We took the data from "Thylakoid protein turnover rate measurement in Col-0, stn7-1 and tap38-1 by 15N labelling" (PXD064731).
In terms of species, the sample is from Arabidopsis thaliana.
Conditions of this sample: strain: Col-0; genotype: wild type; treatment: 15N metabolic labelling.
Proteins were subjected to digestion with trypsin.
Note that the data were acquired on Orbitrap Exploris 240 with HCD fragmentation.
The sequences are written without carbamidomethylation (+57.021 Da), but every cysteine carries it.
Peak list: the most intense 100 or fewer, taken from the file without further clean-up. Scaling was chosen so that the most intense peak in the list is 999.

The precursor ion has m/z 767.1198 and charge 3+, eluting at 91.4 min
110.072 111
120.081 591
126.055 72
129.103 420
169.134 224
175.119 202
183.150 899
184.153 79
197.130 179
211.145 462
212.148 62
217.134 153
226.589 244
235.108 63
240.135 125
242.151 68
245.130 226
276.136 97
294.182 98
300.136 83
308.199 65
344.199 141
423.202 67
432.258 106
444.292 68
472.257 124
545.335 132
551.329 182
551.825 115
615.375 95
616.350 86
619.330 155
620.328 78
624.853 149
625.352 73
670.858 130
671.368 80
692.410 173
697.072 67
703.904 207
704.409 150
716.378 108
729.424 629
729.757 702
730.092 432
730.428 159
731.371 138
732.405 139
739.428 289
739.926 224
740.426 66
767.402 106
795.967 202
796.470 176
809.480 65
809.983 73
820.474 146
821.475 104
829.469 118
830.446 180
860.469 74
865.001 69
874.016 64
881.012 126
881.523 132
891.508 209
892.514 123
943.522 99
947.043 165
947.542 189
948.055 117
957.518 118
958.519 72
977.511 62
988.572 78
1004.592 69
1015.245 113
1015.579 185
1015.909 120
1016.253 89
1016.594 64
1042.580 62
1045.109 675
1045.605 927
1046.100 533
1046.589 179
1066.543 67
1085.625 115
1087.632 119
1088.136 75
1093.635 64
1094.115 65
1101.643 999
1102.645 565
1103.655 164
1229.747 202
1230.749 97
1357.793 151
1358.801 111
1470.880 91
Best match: LPPVFQFLQKPLAQFISVAR
Certainty: confident, 99%
Modifications: none
Formula: C112H175N27O25
Intensity explained: 69%
Order not shown by the fragments: F5-Q6, S17-A19
Matched peaks: 120.08 immonium F, 169.13 internal PV-CO, 175.12 y1, 183.15 a2, 184.15 a2 isotope, 197.13 internal PV, 211.15 b2, 212.15 b2 isotope, 242.15 internal LQ, 276.14 internal FQ, 294.18 internal PPV, 308.20 b3, 344.20 internal PVF, 423.20 internal FQF, 432.26 y4, 472.26 internal PVFQ, 545.34 y5, 551.33 y10^2, 551.83 y10^2 isotope, 615.38 y11^2, 619.33 internal PVFQF, 620.33 internal PVFQF isotope, 692.41 y6, 697.07 y18^3, 716.38 internal PPVFQF, 729.42 y19^3, 729.76 y19^3 isotope, 730.09 y19^3 2nd isotope, 730.43 y19^3 3rd isotope, 795.97 b14-NH3^2, 796.47 b14-NH3^2 isotope, 809.48 y14^2, 809.98 y14^2 isotope, 820.47 y7, 821.48 y7 isotope, 829.47 b7, 865.00 y15-NH3^2, 891.51 y8, 892.51 y8 isotope, 947.04 y16^2, 947.54 y16^2 isotope, 1004.59 y9, 1045.11 y18^2, 1045.61 y18^2 isotope, 1046.10 y18^2 2nd isotope, 1093.64 y19^2, 1101.64 y10, 1102.65 y10 isotope, 1103.66 y10 2nd isotope, 1229.75 y11, 1230.75 y11 isotope, 1357.79 y12, 1358.80 y12 isotope, 1470.88 y13